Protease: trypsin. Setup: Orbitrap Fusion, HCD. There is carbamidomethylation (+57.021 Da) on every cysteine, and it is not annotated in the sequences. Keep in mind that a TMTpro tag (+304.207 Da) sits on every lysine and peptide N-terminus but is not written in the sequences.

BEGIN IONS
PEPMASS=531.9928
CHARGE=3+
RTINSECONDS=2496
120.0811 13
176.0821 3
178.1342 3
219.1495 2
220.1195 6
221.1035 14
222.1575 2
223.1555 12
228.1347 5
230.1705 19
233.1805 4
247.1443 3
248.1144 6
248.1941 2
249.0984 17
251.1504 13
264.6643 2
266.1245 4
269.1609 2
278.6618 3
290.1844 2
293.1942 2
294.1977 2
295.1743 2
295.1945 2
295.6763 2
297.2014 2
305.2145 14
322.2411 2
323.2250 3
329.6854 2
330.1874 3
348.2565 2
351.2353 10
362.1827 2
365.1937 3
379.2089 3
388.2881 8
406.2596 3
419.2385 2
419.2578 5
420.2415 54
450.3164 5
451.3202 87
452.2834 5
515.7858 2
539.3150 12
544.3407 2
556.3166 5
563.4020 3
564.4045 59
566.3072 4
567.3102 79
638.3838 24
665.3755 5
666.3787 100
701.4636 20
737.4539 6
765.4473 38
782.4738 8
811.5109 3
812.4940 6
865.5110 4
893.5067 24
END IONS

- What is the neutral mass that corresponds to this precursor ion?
  Computed: 1592.957 Da. Method: (m/z − 1.00728) × 3.

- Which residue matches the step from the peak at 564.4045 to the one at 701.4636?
  A difference of 137.0591 is observed; it matches histidine (H), residue mass 137.0589.

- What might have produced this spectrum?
  1) DFVVQHLK | near certain, 99%

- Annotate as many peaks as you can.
  - 120.0811: immonium F
- 219.1495: int(FV-CO)
- 223.1555: int(HL-CO)
- 228.1347: int(VQ)
- 247.1443: int(FV)
- 251.1504: int(HL)
- 266.1245: int(QH)
- 305.2145: intact tag
- 351.2353: y3++
- 365.1937: int(VQH)
- 379.2089: int(QHL)
- 420.2415: b1
- 451.3202: y1
- 515.7858: b6++
- 539.3150: a2
- 564.4045: y2
- 567.3102: b2
- 638.3838: a3
- 666.3787: b3
- 701.4636: y3
- 737.4539: a4
- 765.4473: b4
- 811.5109: y4-H2O
- 812.4940: y4-NH3
- 865.5110: a5
- 893.5067: b5

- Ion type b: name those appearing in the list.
  b1, b2, b3, b4, b5 and b6.

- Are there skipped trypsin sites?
  Missed sites: 0.